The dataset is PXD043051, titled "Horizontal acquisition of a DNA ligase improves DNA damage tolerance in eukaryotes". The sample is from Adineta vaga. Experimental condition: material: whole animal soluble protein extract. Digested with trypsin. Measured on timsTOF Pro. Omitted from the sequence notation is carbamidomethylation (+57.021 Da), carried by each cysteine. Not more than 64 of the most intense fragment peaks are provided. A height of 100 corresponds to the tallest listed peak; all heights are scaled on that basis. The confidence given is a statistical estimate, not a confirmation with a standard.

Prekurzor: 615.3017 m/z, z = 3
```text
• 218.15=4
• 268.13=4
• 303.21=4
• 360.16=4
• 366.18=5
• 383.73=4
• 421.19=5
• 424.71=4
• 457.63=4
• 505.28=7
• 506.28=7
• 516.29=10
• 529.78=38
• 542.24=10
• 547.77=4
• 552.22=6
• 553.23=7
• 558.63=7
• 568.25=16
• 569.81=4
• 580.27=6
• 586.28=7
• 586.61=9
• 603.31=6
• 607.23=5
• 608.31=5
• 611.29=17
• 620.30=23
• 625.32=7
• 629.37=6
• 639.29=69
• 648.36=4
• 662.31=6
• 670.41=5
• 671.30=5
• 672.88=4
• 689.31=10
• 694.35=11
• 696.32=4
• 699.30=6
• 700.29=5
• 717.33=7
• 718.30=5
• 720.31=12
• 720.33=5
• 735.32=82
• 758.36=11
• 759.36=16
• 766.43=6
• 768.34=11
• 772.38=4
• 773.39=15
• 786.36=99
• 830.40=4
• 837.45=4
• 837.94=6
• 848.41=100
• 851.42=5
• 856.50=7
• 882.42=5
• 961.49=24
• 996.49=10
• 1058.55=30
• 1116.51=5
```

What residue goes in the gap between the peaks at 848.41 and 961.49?
Spacing 113.08 -> leucine or isoleucine (L/I), residue mass 113.08.

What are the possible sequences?
PHGEFAFPIIDDSDRK (99%)

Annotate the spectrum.
303.21 = y(2)+, 505.28 = y(4)+, 620.30 = y(5)+, 735.32 = y(6)+, 848.41 = y(7)+, 424.71 = y(7)++, 961.49 = y(8)+, 1058.55 = y(9)+, 529.78 = y(9)++, 603.31 = y(10)++, 421.19 = b(4)+, 568.25 = b(5)+, 639.29 = b(6)+, 786.36 = b(7)+, 996.49 = b(9)+, 718.30 = y(6)-NH3+, 830.40 = y(7)-H2O+, 768.34 = b(7)-H2O+, 611.29 = a(6)+, 758.36 = a(7)+